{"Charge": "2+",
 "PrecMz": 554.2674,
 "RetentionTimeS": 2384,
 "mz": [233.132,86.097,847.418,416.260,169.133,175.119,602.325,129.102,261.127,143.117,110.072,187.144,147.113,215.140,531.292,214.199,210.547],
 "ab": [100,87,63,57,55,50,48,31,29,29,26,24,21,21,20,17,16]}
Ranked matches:
  M[Oxidation]LNMADGLAR (near certain)
Modifications: oxidation on M1 | Chemical formula: C44H78N14O15S2 | Mass error: -0.9 ppm | Share of listed intensity explained: 65% | Backbone bonds with an ion: 5 of 9 | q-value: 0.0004 | Observed mass: 1106.520 Da
Ion assignments: immonium L/I at 86.097 | y1 at 175.119 | a2 at 233.132 | b2 at 261.127 | y4 at 416.260 | y5 at 531.292 | y6 at 602.325 | y8 at 847.418

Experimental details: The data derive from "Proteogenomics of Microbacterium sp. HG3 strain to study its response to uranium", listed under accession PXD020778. The sample was sourced from Microbacterium sp. The digesting enzyme was trypsin. Acquired on Q Exactive HF.